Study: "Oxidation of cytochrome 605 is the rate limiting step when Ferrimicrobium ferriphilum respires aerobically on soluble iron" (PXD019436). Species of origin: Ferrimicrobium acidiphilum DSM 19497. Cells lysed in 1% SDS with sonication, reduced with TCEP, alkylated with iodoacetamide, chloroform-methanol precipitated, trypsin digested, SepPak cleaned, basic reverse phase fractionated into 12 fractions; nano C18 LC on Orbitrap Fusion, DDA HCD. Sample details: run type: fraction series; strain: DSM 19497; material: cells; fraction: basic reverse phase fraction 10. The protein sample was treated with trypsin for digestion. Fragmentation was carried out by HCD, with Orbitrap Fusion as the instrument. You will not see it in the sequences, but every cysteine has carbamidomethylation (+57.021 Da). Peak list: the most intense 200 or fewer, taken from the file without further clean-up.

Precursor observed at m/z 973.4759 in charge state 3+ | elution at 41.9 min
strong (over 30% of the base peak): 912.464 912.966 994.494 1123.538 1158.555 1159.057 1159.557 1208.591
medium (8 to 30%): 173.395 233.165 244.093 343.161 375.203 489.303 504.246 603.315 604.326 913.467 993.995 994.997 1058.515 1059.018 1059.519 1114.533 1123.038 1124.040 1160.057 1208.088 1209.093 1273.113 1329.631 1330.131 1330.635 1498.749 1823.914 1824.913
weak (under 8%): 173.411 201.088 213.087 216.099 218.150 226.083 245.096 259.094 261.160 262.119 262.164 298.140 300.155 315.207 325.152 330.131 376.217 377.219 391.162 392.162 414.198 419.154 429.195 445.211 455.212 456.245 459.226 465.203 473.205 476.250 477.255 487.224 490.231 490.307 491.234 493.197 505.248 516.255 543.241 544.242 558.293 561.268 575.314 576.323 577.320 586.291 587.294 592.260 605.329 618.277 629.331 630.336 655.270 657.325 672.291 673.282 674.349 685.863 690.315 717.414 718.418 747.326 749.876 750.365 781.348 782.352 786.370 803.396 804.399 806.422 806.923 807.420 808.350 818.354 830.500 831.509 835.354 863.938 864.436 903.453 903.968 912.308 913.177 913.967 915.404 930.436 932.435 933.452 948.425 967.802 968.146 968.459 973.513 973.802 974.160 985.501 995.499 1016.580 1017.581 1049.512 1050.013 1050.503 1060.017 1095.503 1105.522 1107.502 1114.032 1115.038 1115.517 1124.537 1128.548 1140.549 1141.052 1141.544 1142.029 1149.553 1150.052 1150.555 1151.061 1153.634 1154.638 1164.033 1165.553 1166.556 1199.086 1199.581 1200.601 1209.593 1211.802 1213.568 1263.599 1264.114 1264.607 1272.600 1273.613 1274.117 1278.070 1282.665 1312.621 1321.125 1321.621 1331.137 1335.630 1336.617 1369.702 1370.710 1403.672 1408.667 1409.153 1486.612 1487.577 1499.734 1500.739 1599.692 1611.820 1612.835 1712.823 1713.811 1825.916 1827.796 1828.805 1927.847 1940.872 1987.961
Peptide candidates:
1) IFNEVAEEYPDIESEHWIIDIGTAK - 0.99
Modified residues: none
Formula: C133H196N30O44
Calculated monoisotopic mass: 2917.4022 Da
Precursor mass error: +1.3 ppm
Bonds covered: 21 of 24
Organism: Ferrimicrobium acidiphilum
Precursor neutral mass: 2917.406 Da
Order not shown by the fragments: I1-F2, G22-T23, A24-K25
Matched peaks: [(218.150, "y2+"), (376.217, "y4+"), (489.303, "y5+"), (604.326, "y6+"), (717.414, "y7+"), (830.500, "y8+"), (1016.580, "y9+"), (1153.634, "y10+"), (1282.665, "y11+"), (1369.702, "y12+"), (1498.749, "y13+"), (749.876, "y13++"), (1611.820, "y14+"), (806.422, "y14++"), (863.938, "y15++"), (1823.914, "y16+"), (912.464, "y16++"), (993.995, "y17++"), (1058.515, "y18++"), (1123.038, "y19++"), (1158.555, "y20++"), (1208.088, "y21++"), (1272.600, "y22++"), (1329.631, "y23++"), (261.160, "b2+"), (375.203, "b3+"), (504.246, "b4+"), (603.315, "b5+"), (674.349, "b6+"), (803.396, "b7+"), (932.435, "b8+"), (1095.503, "b9+"), (903.453, "y16-H2O++"), (1049.512, "y18-H2O++"), (1050.013, "y18-NH3++"), (1114.032, "y19-H2O++"), (1150.052, "y20-NH3++"), (1199.086, "y21-H2O++"), (1199.581, "y21-NH3++"), (1321.125, "y23-NH3++"), (487.224, "b4-NH3+"), (586.291, "b5-NH3+"), (657.325, "b6-NH3+"), (786.370, "b7-NH3+"), (915.404, "b8-NH3+"), (1263.599, "b21-NH3++"), (233.165, "a2+"), (476.250, "a4+"), (967.802, "p-NH3+++"), (201.088, "internal AE"), (213.087, "internal PD"), (216.099, "internal NE-CO"), (226.083, "internal NE-H2O"), (244.093, "internal NE"), (259.094, "internal EE"), (262.119, "internal FN"), (300.155, "internal EVA"), (325.152, "internal NEV-H2O"), (330.131, "internal AEE"), (343.161, "internal NEV"), (391.162, "internal FNE"), (414.198, "internal NEVA"), (429.195, "internal EVAE"), (455.212, "internal PDIE"), (490.231, "internal FNEV"), (245.096, "internal NE iso1"), (262.164, "b2+ iso1"), (377.219, "y4+ iso1"), (392.162, "internal FNE iso1"), (477.255, "a4+ iso1"), (490.307, "y5+ iso1"), (491.234, "internal FNEV iso1"), (505.248, "b4+ iso1"), (587.294, "b5-NH3+ iso1"), (605.329, "y6+ iso1"), (718.418, "y7+ iso1"), (804.399, "b7+ iso1"), (806.923, "y14++ iso1"), (807.420, "y14++ iso2"), (831.509, "y8+ iso1"), (864.436, "y15++ iso1"), (912.966, "y16++ iso1"), (913.467, "y16++ iso2"), (913.967, "y16++ iso3"), (994.494, "y17++ iso1"), (994.997, "y17++ iso2"), (995.499, "y17++ iso3"), (1017.581, "y9+ iso1"), (1059.018, "y18++ iso1"), (1059.519, "y18++ iso2"), (1060.017, "y18++ iso3"), (1114.533, "y19-H2O++ iso1"), (1115.038, "y19-H2O++ iso2"), (1123.538, "y19++ iso1"), (1124.040, "y19++ iso2"), (1124.537, "y19++ iso3"), (1150.555, "y20-NH3++ iso1"), (1151.061, "y20-NH3++ iso2"), (1154.638, "y10+ iso1"), (1159.057, "y20++ iso1"), (1159.557, "y20++ iso2"), (1160.057, "y20++ iso3"), (1208.591, "y21++ iso1"), (1209.093, "y21++ iso2"), (1209.593, "y21++ iso3"), (1321.621, "y23-NH3++ iso1"), (1330.131, "y23++ iso1"), (1330.635, "y23++ iso2"), (1331.137, "y23++ iso3"), (1370.710, "y12+ iso1"), (1612.835, "y14+ iso1"), (1824.913, "y16+ iso1"), (1825.916, "y16+ iso2")]